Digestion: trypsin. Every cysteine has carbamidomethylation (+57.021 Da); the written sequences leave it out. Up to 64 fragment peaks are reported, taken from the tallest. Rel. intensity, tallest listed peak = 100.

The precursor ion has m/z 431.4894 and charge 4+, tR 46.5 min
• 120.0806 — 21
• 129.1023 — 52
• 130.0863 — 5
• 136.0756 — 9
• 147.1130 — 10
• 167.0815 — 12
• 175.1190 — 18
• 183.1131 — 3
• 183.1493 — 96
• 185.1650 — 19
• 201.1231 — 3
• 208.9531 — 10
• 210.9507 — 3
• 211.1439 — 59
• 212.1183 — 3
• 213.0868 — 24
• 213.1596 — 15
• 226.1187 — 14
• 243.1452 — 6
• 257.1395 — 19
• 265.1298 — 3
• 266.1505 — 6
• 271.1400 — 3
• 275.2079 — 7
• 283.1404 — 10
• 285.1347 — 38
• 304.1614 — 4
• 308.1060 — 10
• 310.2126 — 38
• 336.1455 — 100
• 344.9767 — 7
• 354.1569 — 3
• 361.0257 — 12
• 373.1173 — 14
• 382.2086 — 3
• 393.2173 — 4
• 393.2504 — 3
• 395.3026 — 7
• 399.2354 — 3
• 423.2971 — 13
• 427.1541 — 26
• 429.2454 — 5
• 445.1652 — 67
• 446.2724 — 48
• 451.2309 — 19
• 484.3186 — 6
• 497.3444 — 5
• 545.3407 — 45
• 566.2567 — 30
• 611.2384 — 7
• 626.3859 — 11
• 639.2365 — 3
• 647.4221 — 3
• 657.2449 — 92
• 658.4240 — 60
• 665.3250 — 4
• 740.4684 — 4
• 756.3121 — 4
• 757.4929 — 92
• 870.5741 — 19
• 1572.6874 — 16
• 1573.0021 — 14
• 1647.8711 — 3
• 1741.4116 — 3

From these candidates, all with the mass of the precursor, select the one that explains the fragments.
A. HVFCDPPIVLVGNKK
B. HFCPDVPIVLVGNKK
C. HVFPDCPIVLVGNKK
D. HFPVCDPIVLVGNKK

HFCPDVPIVLVGNKK, listed as B. Matches (b and y ions) = 9 for A, 12 for B, 9 for C and 10 for D.

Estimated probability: 0.99
Matched peaks: 183.1493 = internal PI-CO, 657.2449 = b5, 757.4929 = y7, 445.1652 = b3, 658.4240 = y6, 211.1439 = internal PI, 129.1023 = y1-H2O, 446.2724 = y4, 545.3407 = y5, 285.1347 = b2, 310.2126 = internal VPI, 427.1541 = b3-H2O, 213.0868 = internal PD, 120.0806 = immonium F, 870.5741 = y8, 257.1395 = a2, 185.1650 = internal IV-CO, 213.1596 = internal IV, 373.1173 = internal CPD, 423.2971 = internal PIVL, 147.1130 = y1, 308.1060 = internal FC, 275.2079 = y2, 484.3186 = y9²⁺, 243.1452 = internal NK, 130.0863 = y1-NH3, 429.2454 = y4-NH3, 756.3121 = b6, 740.4684 = y7-NH3, 639.2365 = b5-H2O, 399.2354 = internal VGNK, 271.1400 = internal VGN
Further peaks fit a co-eluting peptide: KLAIAEVDFER/3 at m/z 430.91, with 175.1190 = y1, 304.1614 = y2, 451.2309 = y3, 497.3444 = b5, 566.2567 = y4, 626.3859 = b6, 665.3250 = y5